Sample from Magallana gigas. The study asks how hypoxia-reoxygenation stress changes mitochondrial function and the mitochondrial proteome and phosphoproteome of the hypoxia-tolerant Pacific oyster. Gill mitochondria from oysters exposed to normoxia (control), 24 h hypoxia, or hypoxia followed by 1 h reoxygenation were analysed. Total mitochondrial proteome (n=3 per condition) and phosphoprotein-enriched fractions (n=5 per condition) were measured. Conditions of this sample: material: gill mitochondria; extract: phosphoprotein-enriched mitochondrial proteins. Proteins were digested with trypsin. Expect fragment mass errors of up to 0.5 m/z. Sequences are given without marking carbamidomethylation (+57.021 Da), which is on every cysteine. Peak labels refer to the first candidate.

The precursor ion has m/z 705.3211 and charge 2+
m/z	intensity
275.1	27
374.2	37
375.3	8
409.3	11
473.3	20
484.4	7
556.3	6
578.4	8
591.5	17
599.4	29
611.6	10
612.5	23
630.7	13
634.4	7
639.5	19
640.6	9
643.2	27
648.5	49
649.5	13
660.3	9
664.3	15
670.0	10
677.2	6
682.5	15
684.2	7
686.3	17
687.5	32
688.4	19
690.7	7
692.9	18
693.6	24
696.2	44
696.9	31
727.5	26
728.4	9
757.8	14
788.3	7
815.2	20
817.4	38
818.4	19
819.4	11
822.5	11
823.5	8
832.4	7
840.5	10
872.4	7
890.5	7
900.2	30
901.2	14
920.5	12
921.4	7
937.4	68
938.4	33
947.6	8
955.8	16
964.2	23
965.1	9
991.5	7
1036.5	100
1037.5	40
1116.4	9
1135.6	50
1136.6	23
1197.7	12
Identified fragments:
578.4,y5+
822.5,y7+
937.4,y8+
1036.5,y9+
1135.6,y10+
648.5,y11++
275.1,b2+
374.2,b3+
473.3,b4+
832.4,b7+
1116.4,b10+
920.5,y8-NH3+
872.4,b8-NH3+
696.2,prec-H2O++
375.3,b3+ iso1
823.5,y7+ iso1
921.4,y8-NH3+ iso1
938.4,y8+ iso1
1037.5,y9+ iso1
1136.6,y10+ iso1
First choice: NCVVDEDGNLFK
ID confidence: confident
Error: -1.2 ppm
Explained intensity: 46%
Bond coverage: 7 of 11
Source protein: Usherin (CGI_10020297, K1R309)
Protein positions: 802-813
Stretches of unproven order: E6-D7, G8-L10, F11-K12